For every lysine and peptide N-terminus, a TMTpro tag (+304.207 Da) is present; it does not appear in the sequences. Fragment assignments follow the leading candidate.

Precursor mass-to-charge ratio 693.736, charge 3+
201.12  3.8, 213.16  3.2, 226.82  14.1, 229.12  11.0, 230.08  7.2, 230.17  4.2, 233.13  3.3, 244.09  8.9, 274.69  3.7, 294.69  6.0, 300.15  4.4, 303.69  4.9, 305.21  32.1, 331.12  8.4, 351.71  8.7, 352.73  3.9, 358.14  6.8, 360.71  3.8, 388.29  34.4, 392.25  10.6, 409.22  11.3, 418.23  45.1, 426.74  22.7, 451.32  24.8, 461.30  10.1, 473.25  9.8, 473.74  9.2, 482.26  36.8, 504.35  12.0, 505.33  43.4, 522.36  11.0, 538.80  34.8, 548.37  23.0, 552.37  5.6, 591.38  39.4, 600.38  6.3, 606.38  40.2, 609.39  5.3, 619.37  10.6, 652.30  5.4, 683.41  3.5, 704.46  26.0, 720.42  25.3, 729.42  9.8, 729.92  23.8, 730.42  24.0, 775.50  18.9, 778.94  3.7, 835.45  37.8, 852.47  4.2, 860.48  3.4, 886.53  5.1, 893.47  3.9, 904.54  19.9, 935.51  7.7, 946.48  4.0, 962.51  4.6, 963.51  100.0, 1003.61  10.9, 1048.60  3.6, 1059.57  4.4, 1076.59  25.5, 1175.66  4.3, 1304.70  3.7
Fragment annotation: y1 at 451.32, y2 at 522.36, y3 at 591.38, y4 at 704.46, y4^2 at 352.73, y5 at 775.50, y6 at 904.54, y7 at 1003.61, b1 at 392.25, b2 at 505.33, b3 at 606.38, b4 at 720.42, b5 at 835.45, b6 at 963.51, b7 at 1076.59, b8 at 1175.66, b9 at 1304.70, y2-18 at 504.35, y6-18 at 886.53, b6-17 at 946.48, b7-17 at 1059.57, a6 at 935.51, VE-28 internal at 201.12, IV internal at 213.16, VE internal at 229.12, ND internal at 230.08, DQ internal at 244.09, VEA internal at 300.15, TND internal at 331.12, NDQ internal at 358.14, cleaved tag at 305.21
Peptide call: SLTNDQIVEALS[Dehydrated]AK
Confidence in the match: 85%
PTMs: dehydration on S12
Molecular formula: C79[13C]14H157N19[15N]4O29
Intensity explained: 58%
Backbone bonds with an ion: 13 of 13
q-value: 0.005
Species: Bdellovibrio bacteriovorus
Precursor neutral mass: 2078.186 Da

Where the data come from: Proteins were proteolysed with trypsin. Mass spectrometer: Orbitrap Fusion Lumos.